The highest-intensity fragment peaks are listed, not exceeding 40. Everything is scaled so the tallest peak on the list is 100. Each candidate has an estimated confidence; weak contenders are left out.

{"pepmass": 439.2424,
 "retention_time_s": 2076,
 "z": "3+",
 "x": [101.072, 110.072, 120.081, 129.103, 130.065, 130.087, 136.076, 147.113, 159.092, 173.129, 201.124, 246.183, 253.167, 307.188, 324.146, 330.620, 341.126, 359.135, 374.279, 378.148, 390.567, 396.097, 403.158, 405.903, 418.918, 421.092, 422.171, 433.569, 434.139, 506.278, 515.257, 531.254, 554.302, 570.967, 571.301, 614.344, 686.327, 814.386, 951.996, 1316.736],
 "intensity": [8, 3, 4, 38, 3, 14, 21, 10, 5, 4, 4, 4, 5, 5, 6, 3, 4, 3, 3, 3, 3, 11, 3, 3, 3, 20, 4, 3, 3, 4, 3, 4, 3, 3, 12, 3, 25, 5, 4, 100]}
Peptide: LRWDDQQKVK
Assignment confidence: 0.99
Elemental formula: C58H94N18O17 | Matched intensity: 38% | Backbone bonds with an ion: 6 of 9 | Protein match: Poly [ADP-ribose] polymerase 1 (PARP1, P09874) | Organism: Homo sapiens | Precursor neutral mass: 1314.705 Da | Residues whose order the peaks leave open: L1-D4
Interpreted peaks:
m/z 101.072: imm Q
m/z 129.103: y1-H2O
m/z 130.087: y1-NH3
m/z 147.113: y1
m/z 159.092: imm W
m/z 246.183: y2
m/z 253.167: b2-NH3
m/z 307.188: y5-NH3++
m/z 374.279: y3
m/z 433.569: parent-NH3+++
m/z 515.257: y8-NH3++
m/z 571.301: b4
m/z 686.327: b5
m/z 814.386: b6

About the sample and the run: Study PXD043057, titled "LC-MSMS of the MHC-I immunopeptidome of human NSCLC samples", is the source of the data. Sample from Homo sapiens. Recorded for this sample: material: lung tumor tissue; clinical group: non-small cell lung carcinoma; extract: MHC class I immunoprecipitation (W6/32), eluted peptides. The analysis was done without digesting the sample with a protease. Acquisition was done on orbitrap.